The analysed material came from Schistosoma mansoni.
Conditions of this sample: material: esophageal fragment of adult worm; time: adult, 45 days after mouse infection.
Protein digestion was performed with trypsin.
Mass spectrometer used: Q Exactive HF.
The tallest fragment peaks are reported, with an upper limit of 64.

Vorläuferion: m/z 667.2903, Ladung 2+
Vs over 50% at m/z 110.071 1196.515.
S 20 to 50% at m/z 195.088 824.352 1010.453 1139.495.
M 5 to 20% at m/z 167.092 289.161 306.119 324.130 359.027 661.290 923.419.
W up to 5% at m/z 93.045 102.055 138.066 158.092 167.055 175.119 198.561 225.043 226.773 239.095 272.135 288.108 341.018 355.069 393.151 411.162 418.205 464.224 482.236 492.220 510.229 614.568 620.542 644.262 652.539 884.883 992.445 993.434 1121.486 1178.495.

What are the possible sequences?
HGESVYNEENR
Est. probability: 0.99

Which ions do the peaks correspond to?
1196.52 -> y10 | 110.07 -> immonium H | 1010.45 -> y8 | 1139.50 -> y9 | 824.35 -> y6 | 195.09 -> b2 | 306.12 -> b3-H2O | 923.42 -> y7 | 324.13 -> b3 | 289.16 -> y2 | 661.29 -> y5 | 167.09 -> a2 | 175.12 -> y1 | 510.23 -> b5 | 492.22 -> b5-H2O | 418.21 -> y3 | 393.15 -> b4-H2O | 272.14 -> y2-NH3 | 1178.50 -> y10-H2O | 482.24 -> a5 | 1121.49 -> y9-H2O | 644.26 -> y5-NH3 | 993.43 -> y8-NH3 | 411.16 -> b4 | 992.45 -> y8-H2O | 158.09 -> y1-NH3 | 102.06 -> immonium E

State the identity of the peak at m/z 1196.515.
It is y10 at m/z 1196.515: the last 10 residues (GESVYNEENR), charge 1+.

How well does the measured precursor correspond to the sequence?
From the calculated m/z, 667.2920, an error of -2.6 ppm follows.